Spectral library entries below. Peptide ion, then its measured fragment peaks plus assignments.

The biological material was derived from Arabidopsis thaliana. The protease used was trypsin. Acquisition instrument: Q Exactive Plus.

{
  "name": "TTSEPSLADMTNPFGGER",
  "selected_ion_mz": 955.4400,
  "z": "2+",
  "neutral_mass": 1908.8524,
  "peaks": [[136.0756, 35], [147.1128, 8], [157.0975, 8], [175.1069, 12, "a(2)"], [175.1194, 12, "y(1)"], [185.0914, 24, "b(2)-H2O"], [189.0868, 6, "internal TS"], [199.0717, 9, "internal SE-H2O"], [203.1036, 30, "b(2)"], [207.1132, 7], [217.0819, 13, "internal SE"], [244.0925, 8, "internal GGE"], [249.1591, 41], [251.1038, 7], [254.1132, 13], [262.1396, 21, "a(3)"], [272.1234, 24, "b(3)-H2O"], [277.1544, 21], [280.1649, 10, "internal PSL-H2O"], [290.1353, 10, "b(3)"], [298.1739, 7, "internal PSL"], [300.1201, 7], [346.1777, 10], [361.1829, 8, "y(3)"], [364.1873, 12], [369.2117, 7, "internal PSLA"], [377.1653, 14], [383.1556, 17], [391.1823, 7, "a(4)"], [401.1669, 22, "b(4)-H2O"], [418.2048, 15, "y(4)"], [419.1753, 11, "b(4)"], [446.1650, 6], [484.2385, 18, "internal PSLAD"], [563.2472, 19], [662.3221, 52, "y(6)"], [680.3195, 7], [694.2834, 18], [698.3295, 8, "b(7)-H2O"], [746.3477, 27, "y(14)^2"], [776.3679, 28, "y(7)"], [822.3477, 10], [825.3756, 6], [877.4180, 27, "y(8)"], [1008.4523, 35, "y(9)"], [1099.4407, 7], [1123.4850, 59, "y(10)"], [1156.4821, 24], [1157.4713, 13], [1194.5195, 74, "y(11)"], [1196.5502, 11], [1248.6432, 8], [1285.5029, 9], [1307.6040, 20, "y(12)"], [1309.6289, 7], [1394.6512, 21, "y(13)"], [1399.5601, 13], [1400.5630, 15], [1474.6899, 7], [1491.6879, 100, "y(14)"], [1547.6227, 9], [1633.6561, 16], [1635.6473, 8], [1707.7610, 10, "y(16)"]]
}
Confidence: strong

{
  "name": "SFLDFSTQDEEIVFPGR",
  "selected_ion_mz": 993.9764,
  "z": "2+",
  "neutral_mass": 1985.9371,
  "peaks": [[147.1127, 6], [171.1128, 10], [175.1191, 12, "y(1)"], [181.0971, 15], [183.1492, 9], [199.1082, 12], [207.1128, 39, "a(2)"], [211.1442, 9], [232.1409, 5, "y(2)"], [235.1077, 46, "b(2)"], [252.1342, 12], [270.1448, 7], [282.1807, 10], [310.1760, 5], [312.1674, 7, "y(3)-NH3"], [329.1930, 100, "y(3)"], [339.1663, 39], [348.1917, 10, "b(3)"], [357.1764, 10], [376.1856, 9, "internal FLD"], [395.2649, 5], [444.2453, 8], [445.1963, 6], [457.2444, 8], [463.2188, 18, "b(4)"], [464.2848, 5], [471.2351, 10], [476.2616, 77, "y(4)"], [523.3287, 6], [575.3308, 27, "y(5)"], [583.8259, 10], [590.3448, 8], [602.2753, 23], [603.2866, 6], [610.2739, 6], [630.2712, 9], [657.3677, 8], [688.4136, 13, "y(6)"], [729.3008, 5], [785.4297, 7], [800.3718, 6], [817.4638, 9, "y(7)"], [870.5125, 5], [898.5055, 9], [946.4998, 16, "y(8)"], [969.5415, 12], [1030.4634, 7], [1061.5258, 26, "y(9)"], [1090.5114, 5], [1166.6516, 7], [1172.5591, 7, "y(10)-NH3"], [1179.6783, 81], [1189.5891, 17, "y(10)"], [1203.6188, 7], [1259.5245, 15], [1290.6326, 31, "y(11)"], [1302.6061, 6], [1330.5741, 52], [1341.6426, 6], [1377.6642, 51, "y(12)"], [1379.7942, 6], [1524.7314, 20, "y(13)"], [1639.7614, 26, "y(14)"], [1668.7327, 6]]
}
Confidence: very strong

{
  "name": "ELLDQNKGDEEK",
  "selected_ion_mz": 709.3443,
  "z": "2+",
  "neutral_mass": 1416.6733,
  "peaks": [[110.0712, 15], [113.9241, 14], [129.1024, 51, "y(1)-H2O"], [130.0864, 28, "y(1)-NH3"], [147.1129, 40, "y(1)"], [178.5559, 15], [215.1389, 100, "a(2)"], [225.1227, 17, "b(2)-H2O"], [243.1325, 85, "b(2)"], [244.0519, 17], [258.1443, 21, "y(2)-H2O"], [276.1554, 18, "y(2)"], [387.1846, 19, "y(3)-H2O"], [531.7352, 29, "y(9)^2"], [577.2445, 41, "y(5)"], [588.2780, 66, "y(10)^2"], [644.8223, 17, "y(11)^2"], [700.3326, 50, "parent-H2O^2"], [700.8445, 40], [705.3344, 18, "y(6)"], [819.3825, 27, "y(7)"], [930.4104, 48, "y(8)-NH3"], [947.4393, 43, "y(8)"], [1062.4603, 56, "y(9)"], [1175.5321, 47, "y(10)"]]
}
Confidence: very strong

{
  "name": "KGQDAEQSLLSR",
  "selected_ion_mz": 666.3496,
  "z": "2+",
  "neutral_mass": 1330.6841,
  "peaks": [[101.0712, 11, "immonium Q"], [101.1077, 13, "a(1)"], [110.0717, 7], [129.1023, 82], [136.0755, 19], [158.0923, 6, "y(1)-NH3"], [168.1131, 5, "b(2)-H2O"], [169.0973, 6, "b(2)-NH3"], [173.1286, 5], [175.1187, 22, "y(1)"], [186.0873, 9, "internal GQ"], [186.1233, 11, "b(2)"], [191.0811, 4], [195.1123, 4], [212.1387, 5], [245.1248, 9, "y(2)-NH3"], [246.1566, 10], [252.1346, 6], [262.1513, 19, "y(2)"], [269.1603, 4], [273.1204, 7], [296.1719, 8, "b(3)-H2O"], [297.1551, 13, "b(3)-NH3"], [301.1152, 4, "internal GQD"], [305.1336, 4], [314.1814, 13, "b(3)"], [375.2340, 12, "y(3)"], [383.2021, 4], [411.1974, 7, "b(4)-H2O"], [412.1845, 6, "b(4)-NH3"], [429.2083, 26, "b(4)"], [463.2049, 4], [481.2150, 5], [488.3187, 8, "y(4)"], [500.2466, 6, "b(5)"], [503.2563, 6], [560.2773, 34], [564.7852, 10, "y(10)-H2O^2"], [575.3498, 23, "y(5)"], [629.2887, 10, "b(6)"], [648.8253, 5], [649.3264, 7], [657.3452, 18, "parent-H2O^2"], [657.8383, 41, "parent-NH3^2"], [659.3442, 20], [683.3179, 4], [686.3874, 5, "y(6)-NH3"], [703.4091, 34, "y(6)"], [822.4103, 9], [823.4088, 10], [832.4506, 33, "y(7)"], [833.4641, 10], [902.3737, 5], [903.4898, 60, "y(8)"], [957.4601, 7, "b(9)"], [1000.5206, 5], [1008.5067, 4], [1018.5133, 56, "y(9)"], [1070.5417, 7, "b(10)"], [1129.5354, 7], [1146.5850, 17], [1147.5643, 8], [1186.5624, 5, "y(11)-NH3"], [1203.5950, 100, "y(11)"]]
}
Confidence: very strong